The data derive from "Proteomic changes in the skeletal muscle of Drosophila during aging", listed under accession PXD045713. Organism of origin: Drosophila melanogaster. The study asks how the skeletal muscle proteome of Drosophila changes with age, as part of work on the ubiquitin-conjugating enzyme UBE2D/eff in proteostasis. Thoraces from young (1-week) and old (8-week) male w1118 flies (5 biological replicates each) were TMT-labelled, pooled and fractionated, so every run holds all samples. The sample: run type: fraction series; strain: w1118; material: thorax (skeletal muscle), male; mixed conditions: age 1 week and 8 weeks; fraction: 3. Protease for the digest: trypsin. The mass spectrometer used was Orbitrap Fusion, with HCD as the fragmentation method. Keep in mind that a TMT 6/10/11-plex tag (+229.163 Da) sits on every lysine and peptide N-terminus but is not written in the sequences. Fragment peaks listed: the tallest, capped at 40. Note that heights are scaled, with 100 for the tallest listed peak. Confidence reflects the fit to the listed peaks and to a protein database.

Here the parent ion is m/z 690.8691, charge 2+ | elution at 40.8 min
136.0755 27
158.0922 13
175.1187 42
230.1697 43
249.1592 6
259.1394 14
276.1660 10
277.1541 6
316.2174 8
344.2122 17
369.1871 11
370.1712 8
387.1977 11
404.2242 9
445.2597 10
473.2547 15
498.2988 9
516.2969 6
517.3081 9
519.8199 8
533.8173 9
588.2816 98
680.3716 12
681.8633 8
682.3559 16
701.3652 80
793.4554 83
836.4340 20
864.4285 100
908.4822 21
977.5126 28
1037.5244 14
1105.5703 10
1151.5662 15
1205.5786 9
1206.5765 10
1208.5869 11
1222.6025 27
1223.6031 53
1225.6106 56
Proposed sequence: NEDLYIQTR
Posterior probability: 99%
Modified residues: only the fixed ones
Elemental formula: C57[13C]4H98N15[15N]O20
Error: -0.8 ppm
Share of listed intensity explained: 76%
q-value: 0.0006
Labelled peaks: 136.0755 is Imm-Y; 158.0922 is y1-NH3; 175.1187 is y1; 230.1697 is intact tag; 249.1592 is int. LY-CO; 259.1394 is y2-NH3; 276.1660 is y2; 277.1541 is int. LY; 316.2174 is a1; 344.2122 is b1; 387.1977 is y3-NH3; 404.2242 is y3; 445.2597 is a2; 473.2547 is b2; 517.3081 is y4; 588.2816 is b3; 680.3716 is y5; 681.8633 is p-H2O(2+); 682.3559 is p-NH3(2+); 701.3652 is b4; 793.4554 is y6; 836.4340 is a5; 864.4285 is b5; 908.4822 is y7; 977.5126 is b6; 1037.5244 is y8; 1105.5703 is b7